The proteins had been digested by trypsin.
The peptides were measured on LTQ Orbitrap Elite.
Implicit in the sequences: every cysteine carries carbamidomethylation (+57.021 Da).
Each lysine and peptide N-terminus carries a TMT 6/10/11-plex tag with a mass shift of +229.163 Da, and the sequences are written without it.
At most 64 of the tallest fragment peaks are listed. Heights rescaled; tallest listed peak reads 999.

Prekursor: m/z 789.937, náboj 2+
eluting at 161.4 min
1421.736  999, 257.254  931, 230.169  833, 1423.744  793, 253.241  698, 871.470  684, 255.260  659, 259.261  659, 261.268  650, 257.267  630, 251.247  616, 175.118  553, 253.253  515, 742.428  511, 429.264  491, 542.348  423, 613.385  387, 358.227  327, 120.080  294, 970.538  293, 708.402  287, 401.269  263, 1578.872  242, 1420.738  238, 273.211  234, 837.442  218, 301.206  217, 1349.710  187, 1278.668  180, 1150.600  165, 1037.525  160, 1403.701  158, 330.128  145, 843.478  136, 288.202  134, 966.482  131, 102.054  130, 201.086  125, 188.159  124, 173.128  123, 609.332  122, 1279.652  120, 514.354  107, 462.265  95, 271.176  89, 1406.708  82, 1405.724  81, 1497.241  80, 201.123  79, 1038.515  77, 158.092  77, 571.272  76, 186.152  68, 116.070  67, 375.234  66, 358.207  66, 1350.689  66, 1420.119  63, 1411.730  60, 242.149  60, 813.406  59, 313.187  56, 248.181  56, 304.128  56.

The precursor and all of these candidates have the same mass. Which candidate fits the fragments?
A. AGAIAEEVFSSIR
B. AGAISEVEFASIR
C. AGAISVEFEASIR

Candidate A: AGAIAEEVFSSIR. Matched b and y ion counts: 19 for A, 10 for B and 10 for C.

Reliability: high
Fragment assignments: {"230.17": "cleaved tag", "871.47": "b7", "175.12": "y1", "742.43": "b6", "429.26": "b3", "542.35": "b4", "613.39": "b5", "358.23": "b2", "120.08": "immonium F", "970.54": "b8", "708.40": "y6", "401.27": "a3", "1578.87": "prec", "273.21": "a1", "837.44": "y7", "301.21": "b1", "1278.67": "y12", "1150.60": "y10", "1037.53": "y9", "330.13": "int. AEE", "843.48": "a7", "288.20": "y2", "966.48": "y8", "102.05": "immonium E", "609.33": "y5", "514.35": "a4", "462.27": "y4", "271.18": "y2-NH3", "158.09": "y1-NH3", "375.23": "y3", "358.21": "y3-NH3", "242.15": "int. GAI", "313.19": "int. GAIA"}